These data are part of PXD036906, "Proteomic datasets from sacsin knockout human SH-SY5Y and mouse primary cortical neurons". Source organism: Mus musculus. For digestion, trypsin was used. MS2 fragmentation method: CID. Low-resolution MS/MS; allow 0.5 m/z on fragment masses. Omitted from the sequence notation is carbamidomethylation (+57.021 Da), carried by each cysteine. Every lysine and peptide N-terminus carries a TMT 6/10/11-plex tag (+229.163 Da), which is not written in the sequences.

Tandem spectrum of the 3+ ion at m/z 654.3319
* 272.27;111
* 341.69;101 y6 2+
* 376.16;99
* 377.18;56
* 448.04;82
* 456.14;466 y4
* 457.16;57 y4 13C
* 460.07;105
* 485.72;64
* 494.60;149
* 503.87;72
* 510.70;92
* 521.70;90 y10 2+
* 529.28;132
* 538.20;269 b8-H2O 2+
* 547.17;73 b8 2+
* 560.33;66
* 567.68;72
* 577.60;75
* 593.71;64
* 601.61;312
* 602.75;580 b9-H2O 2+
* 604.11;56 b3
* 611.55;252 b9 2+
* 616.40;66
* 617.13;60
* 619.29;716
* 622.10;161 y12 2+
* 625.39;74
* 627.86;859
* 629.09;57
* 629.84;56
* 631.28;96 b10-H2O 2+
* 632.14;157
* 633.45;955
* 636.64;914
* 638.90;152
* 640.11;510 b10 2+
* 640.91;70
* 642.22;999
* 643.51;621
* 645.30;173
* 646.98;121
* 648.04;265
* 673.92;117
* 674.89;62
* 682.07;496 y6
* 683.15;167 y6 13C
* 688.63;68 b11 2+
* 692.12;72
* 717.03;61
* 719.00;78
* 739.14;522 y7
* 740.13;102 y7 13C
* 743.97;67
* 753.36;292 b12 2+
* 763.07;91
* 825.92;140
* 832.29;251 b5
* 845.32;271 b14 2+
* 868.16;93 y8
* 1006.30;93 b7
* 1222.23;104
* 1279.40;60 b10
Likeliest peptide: FQVDISSSEGPEPSPR - 99%
Modifications: only the fixed ones
Chemical formula: C82[13C]4H134N21[15N]O30
Bond coverage: 11 of 15
Protein's organism: Mus musculus
Residues the ladder does not order: F1-V3, P13-S14, P15-R16